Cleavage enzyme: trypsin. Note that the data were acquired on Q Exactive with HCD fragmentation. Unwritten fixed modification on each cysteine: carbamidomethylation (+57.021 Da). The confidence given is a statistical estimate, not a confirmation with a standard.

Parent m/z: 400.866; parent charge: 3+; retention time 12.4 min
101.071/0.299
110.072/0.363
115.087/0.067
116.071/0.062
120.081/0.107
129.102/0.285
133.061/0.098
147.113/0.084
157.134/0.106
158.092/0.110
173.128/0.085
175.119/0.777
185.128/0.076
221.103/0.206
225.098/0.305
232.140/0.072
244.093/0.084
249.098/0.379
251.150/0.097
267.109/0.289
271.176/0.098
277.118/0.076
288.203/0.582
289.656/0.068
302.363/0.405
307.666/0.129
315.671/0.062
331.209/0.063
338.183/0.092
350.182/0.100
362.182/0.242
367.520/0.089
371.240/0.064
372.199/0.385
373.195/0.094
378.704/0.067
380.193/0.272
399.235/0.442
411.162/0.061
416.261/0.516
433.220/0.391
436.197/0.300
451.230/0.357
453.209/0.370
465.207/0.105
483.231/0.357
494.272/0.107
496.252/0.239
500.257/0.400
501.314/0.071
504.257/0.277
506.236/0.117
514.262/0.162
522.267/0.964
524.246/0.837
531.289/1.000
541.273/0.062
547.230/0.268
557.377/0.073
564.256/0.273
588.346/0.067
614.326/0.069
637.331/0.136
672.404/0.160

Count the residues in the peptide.
Its length is 10 residues.

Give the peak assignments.
y(1) +R 175.119, y(3) +NM[Oxidation] 436.197, y(4) +Q 564.256, b(2) +SH 225.098, b(3) +L 338.183, b(4) +D 453.209, b(5) +A 524.246, b(6) +L 637.331, y(1)-NH3 158.092, y(3)-CH4SO 372.199, y(4)-CH4SO 500.257, y(4)-NH3 547.230, b(5)-H2O 506.236, a(5) 496.252, imm Q 101.071, imm H 110.072

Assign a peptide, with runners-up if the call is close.
SHLDALQNM[Oxidation]R
How sure: 98%
Probable co-eluting peptide: EHLAAM[Oxidation]DQLR (3+), giving b(2) 267.109, y(2) 288.203, b(3) 380.193, y(3) 416.261, b(4) 451.230, b(5) 522.267, y(4) 531.289